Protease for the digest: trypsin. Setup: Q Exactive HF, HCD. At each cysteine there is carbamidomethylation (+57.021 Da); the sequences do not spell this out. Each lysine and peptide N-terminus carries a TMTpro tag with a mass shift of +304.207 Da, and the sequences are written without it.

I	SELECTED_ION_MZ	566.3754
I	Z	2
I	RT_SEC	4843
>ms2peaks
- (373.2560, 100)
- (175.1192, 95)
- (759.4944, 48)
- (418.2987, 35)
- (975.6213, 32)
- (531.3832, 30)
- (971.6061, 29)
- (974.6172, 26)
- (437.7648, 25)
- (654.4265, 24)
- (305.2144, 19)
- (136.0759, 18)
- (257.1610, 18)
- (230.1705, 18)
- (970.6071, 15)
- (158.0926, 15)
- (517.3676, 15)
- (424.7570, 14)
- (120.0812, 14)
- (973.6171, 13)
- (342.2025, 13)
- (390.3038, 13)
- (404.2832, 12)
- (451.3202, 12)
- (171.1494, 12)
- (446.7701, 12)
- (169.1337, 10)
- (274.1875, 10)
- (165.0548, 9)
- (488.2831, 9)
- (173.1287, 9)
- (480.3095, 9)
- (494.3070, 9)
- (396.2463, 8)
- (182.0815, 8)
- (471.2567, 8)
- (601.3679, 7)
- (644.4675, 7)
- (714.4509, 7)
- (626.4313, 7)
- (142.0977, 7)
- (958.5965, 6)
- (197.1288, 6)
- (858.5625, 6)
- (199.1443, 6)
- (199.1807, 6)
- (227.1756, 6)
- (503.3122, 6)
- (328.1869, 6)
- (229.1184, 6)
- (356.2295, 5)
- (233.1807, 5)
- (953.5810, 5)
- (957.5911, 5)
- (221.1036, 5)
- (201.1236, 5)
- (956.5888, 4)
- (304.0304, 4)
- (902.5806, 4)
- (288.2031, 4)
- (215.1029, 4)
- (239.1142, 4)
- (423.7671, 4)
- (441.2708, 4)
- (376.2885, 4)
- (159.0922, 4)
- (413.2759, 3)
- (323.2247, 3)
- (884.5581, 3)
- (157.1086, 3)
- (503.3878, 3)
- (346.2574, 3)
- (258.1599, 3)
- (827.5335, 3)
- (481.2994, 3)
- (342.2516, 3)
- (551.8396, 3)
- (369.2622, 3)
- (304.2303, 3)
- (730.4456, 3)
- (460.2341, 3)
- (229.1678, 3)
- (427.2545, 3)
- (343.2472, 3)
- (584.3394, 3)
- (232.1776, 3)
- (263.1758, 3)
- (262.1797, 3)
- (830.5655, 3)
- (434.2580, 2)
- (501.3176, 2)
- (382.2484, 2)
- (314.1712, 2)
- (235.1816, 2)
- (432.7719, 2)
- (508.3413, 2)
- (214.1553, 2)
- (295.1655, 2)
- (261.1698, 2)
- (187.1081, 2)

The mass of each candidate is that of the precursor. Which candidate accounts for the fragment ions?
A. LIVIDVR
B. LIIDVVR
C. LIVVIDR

Answer: B, LIIDVVR.

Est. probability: 99%
Matched peaks: y_1-H2O (157.1086) | y_1-NH3 (158.0926) | int. VV-CO (171.1494) | y_1 (175.1192) | int. DV-CO (187.1081) | int. VV (199.1443) | int. II-CO (199.1807) | int. ID-CO (201.1236) | int. DV (215.1029) | int. II (227.1756) | int. ID (229.1184) | y_2-NH3 (257.1610) | y_2 (274.1875) | whole tag (305.2144) | int. DVV (314.1712) | int. IDV (328.1869) | int. IID (342.2025) | y_3-NH3 (356.2295) | y_3 (373.2560) | a_1 (390.3038) | b_1 (418.2987) | int. IDVV (427.2545) | int. IIDV (441.2708) | y_4-NH3 (471.2567) | y_4 (488.2831) | a_2 (503.3878) | b_2 (531.3832) | y_5-NH3 (584.3394) | y_5 (601.3679) | b_3 (644.4675) | y_6 (714.4509) | b_4 (759.4944) | a_5 (830.5655) | b_5 (858.5625)